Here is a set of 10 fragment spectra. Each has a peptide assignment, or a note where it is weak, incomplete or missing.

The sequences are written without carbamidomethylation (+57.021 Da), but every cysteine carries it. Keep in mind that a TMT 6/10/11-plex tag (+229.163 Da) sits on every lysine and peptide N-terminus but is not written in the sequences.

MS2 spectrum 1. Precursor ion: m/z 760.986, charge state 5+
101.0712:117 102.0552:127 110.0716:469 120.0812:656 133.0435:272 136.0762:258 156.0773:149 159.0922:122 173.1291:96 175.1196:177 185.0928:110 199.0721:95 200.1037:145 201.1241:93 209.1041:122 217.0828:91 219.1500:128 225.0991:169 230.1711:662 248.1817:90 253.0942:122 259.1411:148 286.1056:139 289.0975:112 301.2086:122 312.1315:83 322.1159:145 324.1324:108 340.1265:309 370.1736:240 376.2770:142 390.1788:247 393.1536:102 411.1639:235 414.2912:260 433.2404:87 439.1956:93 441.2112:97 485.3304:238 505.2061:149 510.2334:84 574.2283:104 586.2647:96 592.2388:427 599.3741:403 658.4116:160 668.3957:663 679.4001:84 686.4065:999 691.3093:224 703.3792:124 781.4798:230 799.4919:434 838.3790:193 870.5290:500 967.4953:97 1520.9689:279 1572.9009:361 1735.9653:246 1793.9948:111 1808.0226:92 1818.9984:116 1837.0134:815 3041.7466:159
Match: unassigned

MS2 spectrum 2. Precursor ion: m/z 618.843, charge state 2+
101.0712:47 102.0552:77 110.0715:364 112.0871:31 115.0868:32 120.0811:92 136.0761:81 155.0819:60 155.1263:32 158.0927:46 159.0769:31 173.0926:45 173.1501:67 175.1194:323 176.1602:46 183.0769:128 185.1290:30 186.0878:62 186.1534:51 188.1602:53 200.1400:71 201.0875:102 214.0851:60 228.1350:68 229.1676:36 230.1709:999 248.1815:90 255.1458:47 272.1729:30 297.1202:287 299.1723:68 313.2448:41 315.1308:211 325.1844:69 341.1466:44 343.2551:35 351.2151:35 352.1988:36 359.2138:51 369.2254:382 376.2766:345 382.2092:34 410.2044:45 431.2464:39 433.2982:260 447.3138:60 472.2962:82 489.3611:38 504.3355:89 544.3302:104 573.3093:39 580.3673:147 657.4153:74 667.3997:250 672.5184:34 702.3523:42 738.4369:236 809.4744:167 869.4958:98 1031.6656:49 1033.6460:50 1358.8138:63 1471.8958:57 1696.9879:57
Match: not identified

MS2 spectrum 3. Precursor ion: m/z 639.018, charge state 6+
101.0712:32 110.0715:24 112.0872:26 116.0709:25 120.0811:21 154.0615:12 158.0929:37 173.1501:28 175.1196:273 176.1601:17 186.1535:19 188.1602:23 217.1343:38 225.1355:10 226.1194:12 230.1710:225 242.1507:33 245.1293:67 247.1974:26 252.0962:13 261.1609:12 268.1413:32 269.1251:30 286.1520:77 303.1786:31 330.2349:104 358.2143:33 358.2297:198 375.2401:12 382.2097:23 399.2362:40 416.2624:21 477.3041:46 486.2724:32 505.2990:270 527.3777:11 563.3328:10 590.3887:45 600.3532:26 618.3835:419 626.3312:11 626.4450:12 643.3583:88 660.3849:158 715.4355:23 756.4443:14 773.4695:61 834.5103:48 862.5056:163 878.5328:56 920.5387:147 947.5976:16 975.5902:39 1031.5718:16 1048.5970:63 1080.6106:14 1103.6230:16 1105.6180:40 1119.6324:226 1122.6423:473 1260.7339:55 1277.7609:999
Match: LALVHDMAECIVGDIAPADNIPKEEKHR
Confidence: 0.60
Peak labels: 110.07 = imm. H; 112.09 = imm. R-NH3; 158.09 = y_1-NH3; 175.12 = y_1; 230.17 = whole tag; 527.38 = b_3; 626.45 = b_4; 862.51 = y_10++; 878.53 = b_6; 1080.61 = b_8

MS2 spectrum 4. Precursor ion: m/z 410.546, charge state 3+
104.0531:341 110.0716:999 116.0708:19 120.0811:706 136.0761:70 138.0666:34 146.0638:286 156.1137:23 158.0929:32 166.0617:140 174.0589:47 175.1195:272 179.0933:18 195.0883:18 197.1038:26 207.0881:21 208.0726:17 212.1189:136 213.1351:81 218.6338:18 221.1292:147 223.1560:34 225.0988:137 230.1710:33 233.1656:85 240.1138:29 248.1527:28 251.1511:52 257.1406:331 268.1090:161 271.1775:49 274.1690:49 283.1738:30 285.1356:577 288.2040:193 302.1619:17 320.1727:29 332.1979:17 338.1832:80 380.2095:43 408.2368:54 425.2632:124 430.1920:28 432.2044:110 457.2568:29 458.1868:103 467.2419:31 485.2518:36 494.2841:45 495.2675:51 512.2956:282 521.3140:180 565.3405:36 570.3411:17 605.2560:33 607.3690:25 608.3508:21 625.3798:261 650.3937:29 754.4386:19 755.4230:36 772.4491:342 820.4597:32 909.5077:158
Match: unknown

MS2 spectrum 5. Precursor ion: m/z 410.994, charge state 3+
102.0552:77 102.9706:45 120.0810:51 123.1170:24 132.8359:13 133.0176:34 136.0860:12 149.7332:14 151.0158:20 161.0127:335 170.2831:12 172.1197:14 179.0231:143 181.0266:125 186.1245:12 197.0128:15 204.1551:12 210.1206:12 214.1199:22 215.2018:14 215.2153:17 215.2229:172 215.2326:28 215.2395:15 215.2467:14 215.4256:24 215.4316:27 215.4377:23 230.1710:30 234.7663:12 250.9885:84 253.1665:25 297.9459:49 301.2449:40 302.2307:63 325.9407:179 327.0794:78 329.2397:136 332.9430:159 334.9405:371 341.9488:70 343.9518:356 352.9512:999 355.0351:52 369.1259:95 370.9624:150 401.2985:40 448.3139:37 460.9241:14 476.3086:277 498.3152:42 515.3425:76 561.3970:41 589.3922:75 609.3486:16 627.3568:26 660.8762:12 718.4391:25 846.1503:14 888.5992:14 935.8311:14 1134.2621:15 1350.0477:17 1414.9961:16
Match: unknown

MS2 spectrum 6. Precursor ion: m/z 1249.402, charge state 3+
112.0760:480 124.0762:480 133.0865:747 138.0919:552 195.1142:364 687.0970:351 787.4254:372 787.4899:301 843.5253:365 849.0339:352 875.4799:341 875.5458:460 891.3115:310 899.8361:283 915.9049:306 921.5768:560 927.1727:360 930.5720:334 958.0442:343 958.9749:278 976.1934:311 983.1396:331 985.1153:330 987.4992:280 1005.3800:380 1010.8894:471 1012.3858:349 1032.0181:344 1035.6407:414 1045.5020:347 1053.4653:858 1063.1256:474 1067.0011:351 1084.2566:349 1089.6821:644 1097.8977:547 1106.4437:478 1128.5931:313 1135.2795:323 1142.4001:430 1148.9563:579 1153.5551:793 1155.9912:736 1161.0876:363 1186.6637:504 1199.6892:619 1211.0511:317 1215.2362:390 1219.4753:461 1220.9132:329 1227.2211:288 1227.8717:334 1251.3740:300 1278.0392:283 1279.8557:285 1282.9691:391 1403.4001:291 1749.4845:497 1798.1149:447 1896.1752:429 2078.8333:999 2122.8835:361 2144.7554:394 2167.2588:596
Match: unidentified

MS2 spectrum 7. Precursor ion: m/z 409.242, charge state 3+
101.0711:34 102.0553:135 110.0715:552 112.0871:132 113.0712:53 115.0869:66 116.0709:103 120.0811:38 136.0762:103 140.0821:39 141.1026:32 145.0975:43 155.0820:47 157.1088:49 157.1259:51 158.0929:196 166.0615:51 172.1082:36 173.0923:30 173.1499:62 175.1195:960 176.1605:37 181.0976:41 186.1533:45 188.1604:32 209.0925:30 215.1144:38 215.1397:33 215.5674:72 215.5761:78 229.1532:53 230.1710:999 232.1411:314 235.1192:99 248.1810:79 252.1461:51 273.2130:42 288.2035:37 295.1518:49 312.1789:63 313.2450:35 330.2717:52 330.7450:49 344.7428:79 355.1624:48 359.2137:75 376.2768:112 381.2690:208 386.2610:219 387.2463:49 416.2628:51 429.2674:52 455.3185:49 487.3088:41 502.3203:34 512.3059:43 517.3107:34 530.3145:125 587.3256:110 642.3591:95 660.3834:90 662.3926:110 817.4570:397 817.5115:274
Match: unidentified

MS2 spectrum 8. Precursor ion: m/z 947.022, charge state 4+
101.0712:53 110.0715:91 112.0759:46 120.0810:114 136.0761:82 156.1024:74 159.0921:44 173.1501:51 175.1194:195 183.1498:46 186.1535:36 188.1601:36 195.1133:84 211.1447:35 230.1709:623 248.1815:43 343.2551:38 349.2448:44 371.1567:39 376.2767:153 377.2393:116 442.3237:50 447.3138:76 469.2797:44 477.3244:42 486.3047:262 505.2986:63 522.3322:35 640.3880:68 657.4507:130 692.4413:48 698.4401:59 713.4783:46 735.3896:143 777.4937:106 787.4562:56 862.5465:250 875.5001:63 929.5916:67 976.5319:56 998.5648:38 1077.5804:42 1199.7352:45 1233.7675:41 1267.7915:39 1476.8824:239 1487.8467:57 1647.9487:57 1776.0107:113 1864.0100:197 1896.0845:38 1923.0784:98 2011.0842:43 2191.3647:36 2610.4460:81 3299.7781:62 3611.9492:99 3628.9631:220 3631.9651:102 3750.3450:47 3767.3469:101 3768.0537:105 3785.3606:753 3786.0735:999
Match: FQTEIQTVNKQFPCEPFKFLEPTLR
Confidence: 0.99
Peak labels: 101.07 = imm. Q; 120.08 = imm. F; 175.12 = y_1; 230.17 = whole tag; 349.24 = a_1; 377.24 = b_1; 469.28 = y_4-NH3; 486.30 = y_4; 505.30 = b_2; 735.39 = b_4; 862.55 = internal PFKFL; 875.50 = y_7; 976.53 = b_6; 1077.58 = b_7; 1476.88 = y_10; 1647.95 = b_10; 1776.01 = b_11; 1923.08 = b_12; 3299.78 = b_21

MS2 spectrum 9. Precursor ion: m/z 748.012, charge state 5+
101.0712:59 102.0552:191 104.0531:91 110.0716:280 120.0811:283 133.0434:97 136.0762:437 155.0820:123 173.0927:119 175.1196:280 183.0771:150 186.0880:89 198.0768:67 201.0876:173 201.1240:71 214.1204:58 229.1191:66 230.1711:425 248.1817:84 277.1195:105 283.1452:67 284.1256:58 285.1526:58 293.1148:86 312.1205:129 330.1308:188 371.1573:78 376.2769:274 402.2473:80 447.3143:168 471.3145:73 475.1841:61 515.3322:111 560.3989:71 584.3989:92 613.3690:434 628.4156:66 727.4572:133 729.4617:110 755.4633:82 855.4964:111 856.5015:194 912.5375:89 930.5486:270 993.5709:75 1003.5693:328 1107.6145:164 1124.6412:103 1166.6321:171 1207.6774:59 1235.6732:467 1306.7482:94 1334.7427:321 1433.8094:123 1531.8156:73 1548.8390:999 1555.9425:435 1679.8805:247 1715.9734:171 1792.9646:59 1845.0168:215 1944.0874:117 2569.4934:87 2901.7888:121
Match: NVQALTHNQVVDMLVECPKGSEVTLLVQR
Confidence: 0.99
Peak labels: 101.07 = imm. Q; 102.06 = imm. E; 104.05 = imm. M; 110.07 = imm. H; 133.04 = imm. C(cam); 175.12 = y_1; 201.12 = internal VT; 229.12 = internal VE; 230.17 = whole tag; 402.25 = y_3; 515.33 = y_4; 628.42 = y_5; 729.46 = y_6; 755.46 = b_5; 993.57 = b_7; 1107.61 = b_8; 1207.68 = a_9; 1235.67 = b_9; 1306.75 = a_10; 1334.74 = b_10; 1433.81 = b_11; 1531.82 = b_12-NH3; 1548.84 = b_12; 1555.94 = y_12; 1679.88 = b_13; 1715.97 = y_13; 1792.96 = b_14; 1845.02 = y_14; 1944.09 = y_15

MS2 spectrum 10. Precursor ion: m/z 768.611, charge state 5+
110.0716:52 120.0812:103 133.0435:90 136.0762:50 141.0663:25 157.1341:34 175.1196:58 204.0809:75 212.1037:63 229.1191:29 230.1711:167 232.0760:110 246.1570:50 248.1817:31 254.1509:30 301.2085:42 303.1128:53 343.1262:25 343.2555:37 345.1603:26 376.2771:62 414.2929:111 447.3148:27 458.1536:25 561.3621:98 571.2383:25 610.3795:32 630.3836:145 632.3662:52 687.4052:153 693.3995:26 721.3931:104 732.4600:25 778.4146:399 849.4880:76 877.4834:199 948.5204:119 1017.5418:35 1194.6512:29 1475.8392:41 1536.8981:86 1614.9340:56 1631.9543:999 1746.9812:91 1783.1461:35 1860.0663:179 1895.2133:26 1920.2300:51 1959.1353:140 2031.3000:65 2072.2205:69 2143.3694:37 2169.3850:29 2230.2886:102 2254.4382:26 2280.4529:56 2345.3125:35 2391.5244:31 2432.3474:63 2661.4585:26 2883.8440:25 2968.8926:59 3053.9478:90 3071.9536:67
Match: ALFCGVACALDSDGTLVLDPTSKQEKEAR
Confidence: 0.99
Peak labels: 120.08 = imm. F; 133.04 = imm. C(cam); 175.12 = y_1; 204.08 = internal AC-CO; 229.12 = internal LD; 230.17 = whole tag; 232.08 = internal AC; 246.16 = y_2; 301.21 = b_1; 303.11 = internal ACA; 345.16 = internal CAL; 414.29 = b_2; 561.36 = b_3; 693.40 = a_4; 721.39 = b_4; 732.46 = y_4; 778.41 = b_5; 849.49 = a_6; 877.48 = b_6; 948.52 = b_7; 1614.93 = y_10-NH3; 1631.95 = y_10; 1746.98 = y_11; 1860.07 = y_12; 1959.14 = y_13; 2072.22 = y_14; 2230.29 = y_16; 2345.31 = y_17; 2432.35 = y_18

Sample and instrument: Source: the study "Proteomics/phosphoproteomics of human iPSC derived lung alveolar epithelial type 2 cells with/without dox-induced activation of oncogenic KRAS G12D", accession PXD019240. Taxonomy: Homo sapiens. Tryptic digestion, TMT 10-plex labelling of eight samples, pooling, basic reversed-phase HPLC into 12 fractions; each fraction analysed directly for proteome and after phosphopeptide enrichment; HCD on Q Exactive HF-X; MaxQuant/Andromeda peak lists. enzyme=trypsin. Source instrument: Q Exactive HF-X. These are deconvoluted peaks, so an ion of higher charge, the precursor included, can appear at its 1+ m/z.